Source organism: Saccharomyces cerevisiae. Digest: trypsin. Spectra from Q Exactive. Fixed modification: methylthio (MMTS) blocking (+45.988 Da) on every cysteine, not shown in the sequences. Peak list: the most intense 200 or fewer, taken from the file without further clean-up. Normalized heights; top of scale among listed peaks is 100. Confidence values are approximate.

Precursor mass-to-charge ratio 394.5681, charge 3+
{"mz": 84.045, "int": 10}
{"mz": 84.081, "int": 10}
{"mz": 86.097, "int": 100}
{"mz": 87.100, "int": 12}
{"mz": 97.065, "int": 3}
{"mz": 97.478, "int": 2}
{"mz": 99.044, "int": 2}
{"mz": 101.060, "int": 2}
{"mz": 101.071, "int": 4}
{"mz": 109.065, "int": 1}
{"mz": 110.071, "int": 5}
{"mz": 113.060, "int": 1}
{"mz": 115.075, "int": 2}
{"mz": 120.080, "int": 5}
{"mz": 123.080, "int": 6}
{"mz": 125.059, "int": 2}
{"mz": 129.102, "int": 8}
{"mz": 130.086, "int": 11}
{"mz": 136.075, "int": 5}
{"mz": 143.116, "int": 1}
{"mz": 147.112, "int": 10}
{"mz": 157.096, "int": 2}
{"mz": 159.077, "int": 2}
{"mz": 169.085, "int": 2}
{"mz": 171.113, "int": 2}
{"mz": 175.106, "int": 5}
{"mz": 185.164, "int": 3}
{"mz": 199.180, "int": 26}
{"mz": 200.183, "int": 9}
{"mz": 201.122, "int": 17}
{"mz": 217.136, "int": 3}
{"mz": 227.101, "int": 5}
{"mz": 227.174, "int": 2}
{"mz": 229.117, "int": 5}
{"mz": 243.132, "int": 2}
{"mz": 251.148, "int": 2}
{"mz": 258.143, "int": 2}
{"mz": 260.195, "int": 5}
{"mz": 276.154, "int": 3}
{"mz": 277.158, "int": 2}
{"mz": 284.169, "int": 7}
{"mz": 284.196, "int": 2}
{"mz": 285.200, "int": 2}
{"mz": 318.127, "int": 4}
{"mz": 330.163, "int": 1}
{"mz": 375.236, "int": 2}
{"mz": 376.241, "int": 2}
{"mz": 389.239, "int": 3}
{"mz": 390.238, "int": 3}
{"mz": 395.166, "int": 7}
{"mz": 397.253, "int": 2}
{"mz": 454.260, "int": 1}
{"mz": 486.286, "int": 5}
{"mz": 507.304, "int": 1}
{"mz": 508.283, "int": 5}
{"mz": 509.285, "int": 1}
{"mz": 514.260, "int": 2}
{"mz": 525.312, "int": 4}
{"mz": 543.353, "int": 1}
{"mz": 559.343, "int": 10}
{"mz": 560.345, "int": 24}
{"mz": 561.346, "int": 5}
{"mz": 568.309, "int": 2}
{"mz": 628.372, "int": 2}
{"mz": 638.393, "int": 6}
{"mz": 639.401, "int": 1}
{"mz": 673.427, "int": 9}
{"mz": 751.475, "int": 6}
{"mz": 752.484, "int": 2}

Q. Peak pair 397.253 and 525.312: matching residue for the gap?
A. Peak-to-peak difference 128.059; matches glutamine (Q), residue mass 128.059.

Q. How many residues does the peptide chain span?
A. The peptide has 10 residues.

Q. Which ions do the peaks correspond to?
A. [(84.045, "immonium Q-NH3"), (84.081, "immonium K-NH3"), (86.097, "immonium L/I"), (87.100, "immonium L/I iso1"), (101.071, "immonium Q"), (110.071, "immonium H"), (129.102, "y1-H2O"), (130.086, "y1-NH3"), (147.112, "y1"), (175.106, "a2"), (199.180, "IL-CO internal"), (200.183, "IL-CO internal iso1"), (201.122, "DI-CO internal"), (227.174, "IL internal"), (229.117, "DI internal"), (251.148, "LH internal"), (284.169, "y2"), (318.127, "b3"), (330.163, "TDI internal"), (376.241, "y6(2+)"), (397.253, "y3"), (508.283, "y4-NH3"), (509.285, "y4-NH3 iso1"), (525.312, "y4"), (638.393, "y5"), (639.401, "y5 iso1"), (751.475, "y6"), (752.484, "y6 iso1")]

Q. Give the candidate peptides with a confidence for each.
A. TTDILIQLHK
Match confidence: secure

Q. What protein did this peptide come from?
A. Putative RNA-binding protein involved in heterochromatin assembly (NRP1, P32770), residues 186 to 195.

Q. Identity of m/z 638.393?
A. m/z 638.393, ion y5, the last 5 residues (IQLHK), charge 1+.